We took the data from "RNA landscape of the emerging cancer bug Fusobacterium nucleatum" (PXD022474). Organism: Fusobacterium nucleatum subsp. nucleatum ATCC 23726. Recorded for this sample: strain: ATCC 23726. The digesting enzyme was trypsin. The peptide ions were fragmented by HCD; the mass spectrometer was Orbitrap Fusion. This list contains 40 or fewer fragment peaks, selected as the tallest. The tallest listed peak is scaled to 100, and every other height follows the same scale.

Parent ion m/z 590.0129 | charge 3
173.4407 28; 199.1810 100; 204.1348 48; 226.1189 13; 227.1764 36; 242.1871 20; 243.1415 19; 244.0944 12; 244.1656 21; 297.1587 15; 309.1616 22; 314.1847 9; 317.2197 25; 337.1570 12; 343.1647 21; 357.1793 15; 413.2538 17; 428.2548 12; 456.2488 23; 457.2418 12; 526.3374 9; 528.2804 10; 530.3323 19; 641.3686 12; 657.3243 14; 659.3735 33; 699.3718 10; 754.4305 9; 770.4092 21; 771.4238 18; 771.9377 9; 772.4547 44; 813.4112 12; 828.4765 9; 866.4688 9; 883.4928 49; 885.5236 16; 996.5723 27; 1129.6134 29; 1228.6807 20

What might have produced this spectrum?
ILANKVDEIIENVLKG - 0.99

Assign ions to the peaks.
{"a2": 199.18, "y2": 204.13, "b2": 227.18, "int LK": 242.19, "int EN": 244.09, "int ANK": 314.18, "y3": 317.22, "int ENV": 343.16, "int IEN": 357.18, "int ANKV": 413.25, "int IENV": 456.25, "int NKVD": 457.24, "y5": 530.33, "y6-H2O": 641.37, "y6": 659.37, "y14++": 771.42, "y7": 772.45, "b8-NH3": 866.47, "b8": 883.49, "b9": 996.57, "y10": 1129.61, "y11": 1228.68}

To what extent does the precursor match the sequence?
Calculated m/z 590.0120 implies an error of +1.5 ppm.

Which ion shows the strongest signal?
The peak at m/z 199.1810 is the ion a2, which here means the first 2 residues (IL), charge 1+, minus CO.

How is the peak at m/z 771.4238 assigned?
That peak, m/z 771.4238, is y14++: the last 14 residues (ANKVDEIIENVLKG), charge 2+.